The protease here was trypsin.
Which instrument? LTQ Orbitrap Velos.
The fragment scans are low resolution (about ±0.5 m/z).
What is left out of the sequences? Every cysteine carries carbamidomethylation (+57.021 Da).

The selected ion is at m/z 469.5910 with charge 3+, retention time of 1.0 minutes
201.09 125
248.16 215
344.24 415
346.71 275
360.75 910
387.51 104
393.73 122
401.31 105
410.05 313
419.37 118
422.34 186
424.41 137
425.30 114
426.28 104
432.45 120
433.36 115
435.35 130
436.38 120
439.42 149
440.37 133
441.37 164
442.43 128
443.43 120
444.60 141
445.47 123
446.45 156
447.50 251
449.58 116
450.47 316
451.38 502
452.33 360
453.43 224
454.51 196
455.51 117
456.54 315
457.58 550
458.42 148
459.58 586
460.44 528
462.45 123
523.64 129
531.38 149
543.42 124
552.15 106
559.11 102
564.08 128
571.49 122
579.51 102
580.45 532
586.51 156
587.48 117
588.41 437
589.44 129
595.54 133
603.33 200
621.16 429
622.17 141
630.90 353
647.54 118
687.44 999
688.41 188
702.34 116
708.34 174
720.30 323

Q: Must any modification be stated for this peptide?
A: Negative.

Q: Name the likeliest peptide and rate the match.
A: YGSGAAGGVVNIITK (firm)

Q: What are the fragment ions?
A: 248.16 = y2 | 344.24 = y6 2+ or y3-NH3 | 360.75 = b9 2+ | 393.73 = y7 2+ | 410.05 = b10 2+ | 422.34 = y8 2+ | 580.45 = b13 2+ | 588.41 = y5 | 589.44 = y5 isotope | 621.16 = b8 | 622.17 = b8 isotope | 630.90 = b14 2+ | 687.44 = y6 | 688.41 = y6 isotope | 702.34 = b9-H2O | 720.30 = b9